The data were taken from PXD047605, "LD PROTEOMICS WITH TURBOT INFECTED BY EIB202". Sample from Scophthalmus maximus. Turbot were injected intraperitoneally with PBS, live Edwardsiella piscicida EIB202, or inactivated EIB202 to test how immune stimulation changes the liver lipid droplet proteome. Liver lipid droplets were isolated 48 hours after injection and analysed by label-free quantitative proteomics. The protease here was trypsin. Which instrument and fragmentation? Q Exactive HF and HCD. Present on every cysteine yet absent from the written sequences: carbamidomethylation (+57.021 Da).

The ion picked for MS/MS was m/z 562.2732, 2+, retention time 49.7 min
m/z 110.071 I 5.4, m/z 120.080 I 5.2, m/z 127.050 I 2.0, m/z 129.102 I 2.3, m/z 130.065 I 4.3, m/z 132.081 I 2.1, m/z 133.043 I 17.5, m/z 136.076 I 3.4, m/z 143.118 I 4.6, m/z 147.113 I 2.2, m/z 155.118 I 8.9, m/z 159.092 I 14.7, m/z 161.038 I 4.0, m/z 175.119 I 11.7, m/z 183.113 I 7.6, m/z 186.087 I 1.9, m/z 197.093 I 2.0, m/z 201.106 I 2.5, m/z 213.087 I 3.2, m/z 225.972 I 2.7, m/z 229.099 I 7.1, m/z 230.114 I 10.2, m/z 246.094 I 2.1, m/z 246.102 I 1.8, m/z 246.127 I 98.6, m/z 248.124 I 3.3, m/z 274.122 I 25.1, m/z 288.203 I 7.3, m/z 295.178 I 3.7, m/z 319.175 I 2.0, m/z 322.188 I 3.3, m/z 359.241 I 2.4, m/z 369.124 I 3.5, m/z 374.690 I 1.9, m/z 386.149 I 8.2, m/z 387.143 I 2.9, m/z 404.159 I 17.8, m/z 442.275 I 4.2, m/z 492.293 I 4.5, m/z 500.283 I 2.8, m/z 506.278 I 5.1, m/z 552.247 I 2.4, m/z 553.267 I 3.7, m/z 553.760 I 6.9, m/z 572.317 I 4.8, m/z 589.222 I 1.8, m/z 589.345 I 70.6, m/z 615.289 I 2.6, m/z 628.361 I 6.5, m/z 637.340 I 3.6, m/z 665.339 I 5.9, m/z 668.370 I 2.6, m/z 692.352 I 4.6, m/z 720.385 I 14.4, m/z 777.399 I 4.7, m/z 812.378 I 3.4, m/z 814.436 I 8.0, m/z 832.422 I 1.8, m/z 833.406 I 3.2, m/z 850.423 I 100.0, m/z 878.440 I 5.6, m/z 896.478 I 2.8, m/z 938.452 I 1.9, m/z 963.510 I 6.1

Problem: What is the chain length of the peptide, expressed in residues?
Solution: Number of residues: 9.

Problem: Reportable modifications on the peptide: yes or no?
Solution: Affirmative: oxidation on M4.

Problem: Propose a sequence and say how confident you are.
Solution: CLNM[Oxidation]PGLFR
Confidence: near certain, 99%

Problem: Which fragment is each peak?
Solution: immonium F 120.080 | a1+ 133.043 | y1+ 175.119 | a2+ 246.127 | b2+ 274.122 | y5++ 295.178 | y2+ 322.188 | y4+ 492.293 | p-H2O++ 553.267 | p-NH3++ 553.760 | y5-NH3+ 572.317 | y5+ 589.345 | y7-NH3+ 833.406 | y7+ 850.423 | y8+ 963.510

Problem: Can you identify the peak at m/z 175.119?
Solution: Peak m/z 175.119 -> y1+: the last residue (R), charge 1+.